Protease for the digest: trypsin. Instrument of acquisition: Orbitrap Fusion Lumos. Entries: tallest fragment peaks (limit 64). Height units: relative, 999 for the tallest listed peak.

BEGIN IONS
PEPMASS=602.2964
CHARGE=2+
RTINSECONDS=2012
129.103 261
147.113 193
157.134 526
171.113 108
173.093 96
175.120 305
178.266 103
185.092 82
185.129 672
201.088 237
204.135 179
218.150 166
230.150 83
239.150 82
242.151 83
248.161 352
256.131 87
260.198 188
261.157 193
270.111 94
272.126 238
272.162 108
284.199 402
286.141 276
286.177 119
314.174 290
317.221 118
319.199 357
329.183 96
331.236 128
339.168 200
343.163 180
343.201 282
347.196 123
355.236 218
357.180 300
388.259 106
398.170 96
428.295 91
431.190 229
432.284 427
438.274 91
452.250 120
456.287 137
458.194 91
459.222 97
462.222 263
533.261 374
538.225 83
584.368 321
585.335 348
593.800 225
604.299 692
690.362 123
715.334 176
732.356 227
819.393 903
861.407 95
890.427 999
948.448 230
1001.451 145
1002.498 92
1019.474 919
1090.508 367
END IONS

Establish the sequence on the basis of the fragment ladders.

With m/z 602.2964 and charge 2+, the precursor has a neutral mass of 1202.578 Da.

y ions read from the C-terminal end; the starting point is water plus a proton (19.018):
y1 147.113: +128.095 = K
y2 218.150: +71.037 = A
y3 347.196: +129.046 = E
y4 462.222: +115.026 = D
y5 533.261: +71.039 = A
y6 604.299: +71.038 = A
y7 732.356: +128.057 = Q
y8 819.393: +87.037 = S
y9 890.427: +71.034 = A
y10 1019.474: +129.047 = E
y11 1090.508: +71.034 = A
Delta mass, final y ion to intact peptide (MH+): 113.08 = L/I

Stepping through the b ions from the N-terminus, beginning from a proton (1.007):
b2 185.129: +184.122 = a gap that may be A + L/I (this step gives no order)
b3 314.174: +129.045 = E

The peptide matched here is LAEASQAADEAK; its mass is calculated as 1202.578 Da. The ladders do not distinguish L from I.

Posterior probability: 0.99
Marked peaks:
| m/z | ion |
|---|---|
| 129.103 | y1-H2O |
| 147.113 | y1 |
| 157.134 | a2 |
| 173.093 | internal AE-CO |
| 185.129 | b2 |
| 201.088 | internal AE |
| 218.150 | y2 |
| 272.126 | internal AEA |
| 286.177 | a3 |
| 314.174 | b3 |
| 329.183 | y3-H2O |
| 347.196 | y3 |
| 462.222 | y4 |
| 533.261 | y5 |
| 604.299 | y6 |
| 715.334 | y7-NH3 |
| 732.356 | y7 |
| 819.393 | y8 |
| 890.427 | y9 |
| 1001.451 | y10-H2O |
| 1019.474 | y10 |
| 1090.508 | y11 |